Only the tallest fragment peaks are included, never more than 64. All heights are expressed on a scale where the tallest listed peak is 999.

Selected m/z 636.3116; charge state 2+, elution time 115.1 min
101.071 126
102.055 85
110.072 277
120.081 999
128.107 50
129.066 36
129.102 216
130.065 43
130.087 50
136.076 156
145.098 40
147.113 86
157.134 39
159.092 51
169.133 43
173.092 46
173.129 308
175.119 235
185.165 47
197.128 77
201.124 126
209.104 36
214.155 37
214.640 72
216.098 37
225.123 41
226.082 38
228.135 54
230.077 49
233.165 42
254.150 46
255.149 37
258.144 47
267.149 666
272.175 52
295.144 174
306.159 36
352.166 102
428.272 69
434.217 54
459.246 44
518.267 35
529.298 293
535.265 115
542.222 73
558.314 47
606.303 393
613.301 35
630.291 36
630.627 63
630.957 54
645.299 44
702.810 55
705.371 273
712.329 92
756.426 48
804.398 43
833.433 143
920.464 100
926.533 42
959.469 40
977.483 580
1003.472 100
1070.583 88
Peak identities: y1 +R at 175.119, y2 +M at 306.159, y3 +Q at 434.217, y4 +T at 535.265, y5 +A at 606.303, y6 +V at 705.371, y7 +Q at 833.433, y8 +S at 920.464, y9 +G at 977.483, b2 +FF at 295.144, b3 +G at 352.166, y9-H2O at 959.469, a2 at 267.149, AT-CO internal at 145.098, AT internal at 173.092, SQ internal at 216.098, QV internal at 228.135, imm Q at 101.071, imm F at 120.081
Assignment: FFGSQVATQMR
Estimated probability: 99%
Modified residues: none
Backbone bonds with an ion: 9 of 10
From protein: Polyadenylate-binding protein (pAbp, P21187)
Protein positions: 411-421
Measured neutral mass: 1270.609 Da
Order taken from the database: none

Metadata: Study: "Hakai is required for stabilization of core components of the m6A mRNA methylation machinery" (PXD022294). The sample is from Drosophila melanogaster. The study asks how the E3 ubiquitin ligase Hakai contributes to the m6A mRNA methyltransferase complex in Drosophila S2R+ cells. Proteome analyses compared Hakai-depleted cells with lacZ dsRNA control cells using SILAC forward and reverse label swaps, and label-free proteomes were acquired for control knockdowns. The sample: strain: S2R+; material: cells; genotype: control knockdown (lacZ dsRNA). Peptides were generated by digestion with trypsin. MS/MS on Q Exactive Plus, fragmentation by HCD.